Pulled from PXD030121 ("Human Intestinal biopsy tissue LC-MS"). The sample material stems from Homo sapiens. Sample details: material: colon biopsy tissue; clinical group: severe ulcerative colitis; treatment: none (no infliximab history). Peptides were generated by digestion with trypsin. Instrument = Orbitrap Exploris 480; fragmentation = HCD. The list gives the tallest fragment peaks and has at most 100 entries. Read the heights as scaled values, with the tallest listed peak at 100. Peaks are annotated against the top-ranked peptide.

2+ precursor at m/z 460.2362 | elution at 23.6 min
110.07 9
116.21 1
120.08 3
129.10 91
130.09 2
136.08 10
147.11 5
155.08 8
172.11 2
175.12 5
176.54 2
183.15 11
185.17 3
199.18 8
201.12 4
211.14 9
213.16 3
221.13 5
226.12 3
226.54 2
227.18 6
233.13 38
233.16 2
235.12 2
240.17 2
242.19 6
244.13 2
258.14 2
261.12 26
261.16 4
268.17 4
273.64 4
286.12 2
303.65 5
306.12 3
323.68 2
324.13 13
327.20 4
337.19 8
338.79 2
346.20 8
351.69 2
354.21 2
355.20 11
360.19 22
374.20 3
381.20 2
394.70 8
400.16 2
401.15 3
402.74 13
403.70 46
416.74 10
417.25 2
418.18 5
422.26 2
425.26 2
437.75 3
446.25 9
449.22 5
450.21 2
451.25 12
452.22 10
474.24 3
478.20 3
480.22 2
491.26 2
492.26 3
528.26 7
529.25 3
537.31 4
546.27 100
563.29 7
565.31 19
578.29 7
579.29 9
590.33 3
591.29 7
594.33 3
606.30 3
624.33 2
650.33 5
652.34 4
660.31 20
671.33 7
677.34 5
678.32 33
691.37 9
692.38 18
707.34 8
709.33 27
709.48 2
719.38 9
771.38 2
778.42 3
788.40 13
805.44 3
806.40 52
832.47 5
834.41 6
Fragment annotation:
* 147.11 = y1
* 261.16 = y2
* 449.22 = y4
* 546.27 = y5
* 273.64 = y5(2+)
* 709.33 = y6
* 403.70 = y7(2+)
* 211.14 = b2
* 374.20 = b3
* 129.10 = y1-H2O
* 130.09 = y1-NH3
* 244.13 = y2-NH3
* 529.25 = y5-NH3
* 183.15 = a2
* 286.12 = PGM internal
* 400.16 = PGMN internal
* 136.08 = imm(Y)
Call: IPYPGMNK
Posterior probability: 0.99
Next best: n/a
Modifications: none
Monoisotopic mass: 918.4633 Da
From protein: Tyrosine-protein kinase Fgr (FGR, P09769)
Residues the ladder does not order: G5-M6